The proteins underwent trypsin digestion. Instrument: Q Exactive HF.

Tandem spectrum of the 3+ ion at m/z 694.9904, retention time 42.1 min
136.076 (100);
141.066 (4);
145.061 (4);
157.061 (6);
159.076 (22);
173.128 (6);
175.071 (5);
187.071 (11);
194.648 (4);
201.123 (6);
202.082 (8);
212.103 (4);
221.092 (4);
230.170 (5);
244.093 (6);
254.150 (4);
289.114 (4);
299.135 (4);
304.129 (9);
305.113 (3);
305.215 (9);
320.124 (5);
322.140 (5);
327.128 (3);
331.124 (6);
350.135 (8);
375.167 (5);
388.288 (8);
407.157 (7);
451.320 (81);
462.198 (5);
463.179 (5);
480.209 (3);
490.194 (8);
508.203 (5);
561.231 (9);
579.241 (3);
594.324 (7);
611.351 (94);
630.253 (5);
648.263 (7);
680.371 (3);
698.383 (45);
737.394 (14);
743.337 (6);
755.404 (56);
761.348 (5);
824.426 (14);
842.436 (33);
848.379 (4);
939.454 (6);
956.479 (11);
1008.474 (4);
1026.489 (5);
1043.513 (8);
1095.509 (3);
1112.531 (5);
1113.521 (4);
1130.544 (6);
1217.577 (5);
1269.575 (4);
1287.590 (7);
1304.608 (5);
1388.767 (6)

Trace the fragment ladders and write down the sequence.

The precursor sits at m/z 694.9904 with charge 3+, so the neutral mass is 2081.949 Da.

y series (read from the C-terminus; start 19.018, water plus a proton):
y1 451.320: +432.302 = K(+304.21)
y2 611.351: +160.031 = C(+57.02)
y3 698.383: +87.032 = S
y4 755.404: +57.021 = G
y5 842.436: +87.032 = S
y6 956.479: +114.043 = N
y7 1043.513: +87.034 = S
y8 1130.544: +87.031 = S
y9 1217.577: +87.033 = S
y10 1304.608: +87.031 = S
What remains between the final y ion and the whole peptide (MH+)? 778.35 = a stretch that the mass alone does not identify

b fragments, read from the N-terminus, starting with one proton (1.007):
b? 187.071: +186.064 = a mass that would fit W, or A + D, or E + G
b? 350.135: +163.064 = Y
b? 407.157: +57.022 = G
b? 508.203: +101.046 = T
b? 579.241: +71.038 = A

Joining the ladders at b 579.241 and y 1304.608: 200.11 = a mass that would fit L/I + S, or T + V

Sequence with mass gaps: [186.064]YGTA[200.11]SSSSNSGSC(+57.02)K(+304.21).

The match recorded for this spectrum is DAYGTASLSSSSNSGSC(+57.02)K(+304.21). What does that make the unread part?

DA accounts for the 186.064 gap (calc. 186.064).
SL accounts for the 200.11 gap (calc. 200.116).
Calculated mass 2081.950 Da; observed 2081.949 Da.

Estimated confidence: high
Peak annotations:
451.320  y1
611.351  y2
698.383  y3
755.404  y4
842.436  y5
956.479  y6
1043.513  y7
1130.544  y8
1217.577  y9
1304.608  y10
187.071  b2
350.135  b3
407.157  b4
508.203  b5
579.241  b6
594.324  y2-17
680.371  y3-18
737.394  y4-18
824.426  y5-18
939.454  y6-17
1026.489  y7-17
1112.531  y8-18
1113.521  y8-17
1287.590  y10-17
490.194  b5-18
561.231  b6-18
648.263  b7-18
761.348  b8-18
848.379  b9-18
159.076  a2
322.140  a3
480.209  a5
145.061  int. SG
157.061  int. SS-18
173.128  int. SL-28
175.071  int. SS
201.123  int. SL
202.082  int. SN
221.092  int. YG
289.114  int. SSN
136.076  Imm-Y
305.215  cleaved tag